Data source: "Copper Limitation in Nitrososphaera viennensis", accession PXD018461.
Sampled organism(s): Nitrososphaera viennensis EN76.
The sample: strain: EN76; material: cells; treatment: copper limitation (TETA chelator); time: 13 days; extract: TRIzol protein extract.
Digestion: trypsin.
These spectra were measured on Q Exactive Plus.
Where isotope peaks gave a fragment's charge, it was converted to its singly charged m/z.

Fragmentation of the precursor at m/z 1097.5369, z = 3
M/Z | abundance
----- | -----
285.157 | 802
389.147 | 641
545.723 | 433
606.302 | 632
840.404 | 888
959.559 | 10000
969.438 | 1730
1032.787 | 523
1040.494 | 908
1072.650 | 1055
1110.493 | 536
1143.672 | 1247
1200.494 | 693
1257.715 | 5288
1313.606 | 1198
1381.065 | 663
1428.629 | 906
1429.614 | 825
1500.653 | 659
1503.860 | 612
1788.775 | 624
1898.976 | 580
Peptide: RGTQYYAEAC(+57.02)LDAGC(+57.02)AFVNAIPVFIASTPK
Posterior probability: 90%
Close rivals: nothing close
Precursor mass error: -0.3 ppm
Bonds covered: 12 of 29
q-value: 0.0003
Marked peaks: 959.559 y9+; 1072.650 y10+; 1143.672 y11+; 1257.715 y12+; 1503.860 y14+; 606.302 b5+; 840.404 b7+; 969.438 b8+; 1040.494 b9+; 1200.494 b10+; 1313.606 b11+; 1428.629 b12+; 285.157 int. VNA